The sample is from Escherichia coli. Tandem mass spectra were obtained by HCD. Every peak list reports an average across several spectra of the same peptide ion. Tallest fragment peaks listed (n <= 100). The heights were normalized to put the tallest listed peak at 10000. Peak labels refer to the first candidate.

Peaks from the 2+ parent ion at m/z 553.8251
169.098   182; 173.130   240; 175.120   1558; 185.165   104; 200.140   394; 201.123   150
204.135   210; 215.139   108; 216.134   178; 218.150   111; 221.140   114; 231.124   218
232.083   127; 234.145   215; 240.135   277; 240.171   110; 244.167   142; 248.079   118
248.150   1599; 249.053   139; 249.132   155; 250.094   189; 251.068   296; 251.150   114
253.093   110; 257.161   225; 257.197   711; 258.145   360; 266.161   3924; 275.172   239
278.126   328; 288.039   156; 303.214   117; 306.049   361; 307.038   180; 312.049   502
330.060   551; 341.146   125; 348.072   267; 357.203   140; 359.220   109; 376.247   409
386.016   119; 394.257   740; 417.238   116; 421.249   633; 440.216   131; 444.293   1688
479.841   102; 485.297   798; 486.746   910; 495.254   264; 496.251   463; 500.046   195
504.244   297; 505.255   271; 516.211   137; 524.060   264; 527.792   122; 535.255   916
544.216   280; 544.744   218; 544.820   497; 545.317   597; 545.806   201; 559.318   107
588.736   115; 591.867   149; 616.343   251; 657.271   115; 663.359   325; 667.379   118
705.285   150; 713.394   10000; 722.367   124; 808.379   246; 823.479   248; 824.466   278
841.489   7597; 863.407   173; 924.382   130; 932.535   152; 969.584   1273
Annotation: y7+ (713.394) | y8+ (841.489) | b2+ (266.161) | y4+ (444.293) | b2-H2O+ (248.150) | y1+ (175.120) | y9+ (969.584) | y9++ (485.297) | b3+ (394.257) | int. KK (257.197) | y8++ (421.249) | parent-NH3++ (545.317) | parent-H2O++ (544.820) | b3-H2O+ (376.247) | b6+ (663.359) | y8-NH3+ (824.466) | y6+ (616.343) | y8-H2O+ (823.479) | y2-NH3+ (257.161) | b2-NH3+ (249.132) | b9+ (932.535) | y7++ (357.203) | int. PGDAV (440.216) | int. PGDA (341.146) | b8++ (417.238) | y5+ (559.318)
Interpretation: HKKPGDAVVR
P(correct): 0.99
PTMs: none | Chemical formula: C48H83N17O13 | Explained intensity: 72% | Backbone bonds with an ion: 8 of 9 | Species: Escherichia coli | Order taken from the database: A7-V8